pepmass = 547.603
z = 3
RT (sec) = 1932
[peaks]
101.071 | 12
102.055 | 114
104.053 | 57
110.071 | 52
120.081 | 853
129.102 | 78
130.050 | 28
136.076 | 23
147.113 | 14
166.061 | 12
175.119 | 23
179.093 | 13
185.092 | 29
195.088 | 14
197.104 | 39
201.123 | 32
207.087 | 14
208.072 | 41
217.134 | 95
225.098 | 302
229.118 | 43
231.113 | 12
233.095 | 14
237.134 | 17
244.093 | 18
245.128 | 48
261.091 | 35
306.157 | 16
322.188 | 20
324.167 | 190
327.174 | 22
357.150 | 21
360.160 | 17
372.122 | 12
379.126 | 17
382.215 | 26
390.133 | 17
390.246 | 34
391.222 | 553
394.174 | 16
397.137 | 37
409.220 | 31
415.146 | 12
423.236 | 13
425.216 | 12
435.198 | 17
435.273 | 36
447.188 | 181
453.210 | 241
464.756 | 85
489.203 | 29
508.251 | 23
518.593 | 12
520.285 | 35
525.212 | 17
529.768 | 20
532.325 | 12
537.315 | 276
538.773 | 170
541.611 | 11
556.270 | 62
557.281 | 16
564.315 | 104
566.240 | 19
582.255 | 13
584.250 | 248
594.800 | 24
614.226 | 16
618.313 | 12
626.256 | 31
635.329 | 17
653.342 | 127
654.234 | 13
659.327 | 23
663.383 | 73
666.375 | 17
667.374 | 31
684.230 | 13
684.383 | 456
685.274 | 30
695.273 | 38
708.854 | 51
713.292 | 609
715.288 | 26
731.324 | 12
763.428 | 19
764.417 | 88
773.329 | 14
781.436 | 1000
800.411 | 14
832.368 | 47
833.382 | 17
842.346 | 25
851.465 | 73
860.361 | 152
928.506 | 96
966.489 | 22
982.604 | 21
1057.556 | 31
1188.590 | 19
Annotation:
| m/z | ion |
|---|---|
| 147.113 | y1 +K |
| 390.246 | y3 +RS |
| 537.315 | y4 +F |
| 684.383 | y5 +F |
| 781.436 | y6 +P |
| 391.222 | y6^2 |
| 928.506 | y7 +F |
| 464.756 | y7^2 |
| 1057.556 | y8 +E |
| 1188.590 | y9 +M |
| 594.800 | y9^2 |
| 708.854 | y11^2 +VE |
| 518.593 | y12^3 +H |
| 225.098 | b2 +SH |
| 324.167 | b3 +V |
| 453.210 | b4 +E |
| 584.250 | b5 +M |
| 713.292 | b6 +E |
| 357.150 | b6^2 |
| 860.361 | b7 +F |
| 129.102 | y1-18 |
| 520.285 | y4-17 |
| 666.375 | y5-18 |
| 763.428 | y6-18 |
| 764.417 | y6-17 |
| 382.215 | y6-18^2 |
| 207.087 | b2-18 |
| 306.157 | b3-18 |
| 435.198 | b4-18 |
| 566.240 | b5-18 |
| 842.346 | b7-18 |
| 197.104 | a2 |
| 425.216 | a4 |
| 832.368 | a7 |
| 201.123 | int(VE-28) |
| 217.134 | int(FP-28) |
| 229.118 | int(VE) |
| 233.095 | int(EM-28) |
| 237.134 | int(HV) |
| 245.128 | int(FP) |
| 261.091 | int(EM) |
| 360.160 | int(VEM) |
| 372.122 | int(EME-18) |
| 390.133 | int(EME) |
| 489.203 | int(VEME) |
| 635.329 | int(PFFRS) |
| 102.055 | E immonium |
| 104.053 | M immonium |
| 110.071 | H immonium |
| 120.081 | F immonium |
Sequences that fit: {"SHVEMEFPFFRSK": 0.99}
Formula: C76H109N19O20S
Calculated mass: 1639.7817 Da
Share of listed intensity explained: 79%
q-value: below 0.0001
Protein: GTP cyclohydrolase FolE2 (folE2, B2ULP4)
Stretches of unproven order: R11-S12

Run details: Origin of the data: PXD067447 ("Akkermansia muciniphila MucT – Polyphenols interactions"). The biological material was derived from Akkermansia muciniphila ATCC BAA-835. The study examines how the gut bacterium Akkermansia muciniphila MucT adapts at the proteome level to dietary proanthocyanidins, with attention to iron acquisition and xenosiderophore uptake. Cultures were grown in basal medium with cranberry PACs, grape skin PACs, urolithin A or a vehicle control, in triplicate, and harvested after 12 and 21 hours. Sample details: strain: MucT (ATCC BAA-835); material: cells; medium: basal medium; treatment: vehicle control; time: 12 h. Protease: trypsin. Fragmentation by HCD; spectra measured on Orbitrap Exploris 480.